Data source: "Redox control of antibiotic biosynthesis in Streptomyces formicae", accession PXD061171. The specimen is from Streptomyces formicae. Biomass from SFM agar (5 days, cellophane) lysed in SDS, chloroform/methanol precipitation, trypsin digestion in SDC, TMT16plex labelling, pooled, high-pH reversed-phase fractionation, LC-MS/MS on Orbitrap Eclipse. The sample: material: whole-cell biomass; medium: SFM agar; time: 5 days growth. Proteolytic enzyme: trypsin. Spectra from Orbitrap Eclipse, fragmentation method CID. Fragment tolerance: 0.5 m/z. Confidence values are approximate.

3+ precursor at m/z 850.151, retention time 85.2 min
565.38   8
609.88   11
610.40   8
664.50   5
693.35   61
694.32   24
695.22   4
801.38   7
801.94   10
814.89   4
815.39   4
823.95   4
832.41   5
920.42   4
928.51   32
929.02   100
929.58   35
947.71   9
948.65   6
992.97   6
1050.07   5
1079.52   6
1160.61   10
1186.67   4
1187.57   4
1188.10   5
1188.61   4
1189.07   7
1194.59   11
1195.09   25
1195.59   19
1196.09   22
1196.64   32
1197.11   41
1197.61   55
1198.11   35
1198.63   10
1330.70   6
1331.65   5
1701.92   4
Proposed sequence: (tmtpro)-SWDPLLAQDRDGLLVNK(tmtpro)
Assignment confidence: very likely, 90%
Mods: a TMTpro tag on the N-terminus and a TMTpro tag on K17
Monoisotopic mass: 2547.4306 Da
Explained intensity: 53%
Bonds covered: 7 of 16
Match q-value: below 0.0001
Species: Streptomyces formicae
Neutral mass: 2547.431 Da
Residues whose order the peaks leave open: W2-D3, P4-L5, L6-D9, R10-D11, G12-L14, N16-K17
Explained peaks:
565.38   8 y2
609.88   11 y8^2
610.40   8 none
664.50   5 y3
693.35   61 b3
694.32   24 b3 13C
695.22   4 none
801.38   7 b11^2
801.94   10 none
814.89   4 none
815.39   4 none
823.95   4 y12^2
832.41   5 none
920.42   4 none
928.51   32 none
929.02   100 y14^2
929.58   35 y6-H2O
947.71   9 y6
948.65   6 y6 13C
992.97   6 b15^2
1050.07   5 none
1079.52   6 y16^2
1160.61   10 none
1186.67   4 none
1187.57   4 none
1188.10   5 none
1188.61   4 none
1189.07   7 none
1194.59   11 none
1195.09   25 none
1195.59   19 none
1196.09   22 none
1196.64   32 none
1197.11   41 none
1197.61   55 b8-H2O
1198.11   35 none
1198.63   10 none
1330.70   6 b9
1331.65   5 b9 13C
1701.92   4 none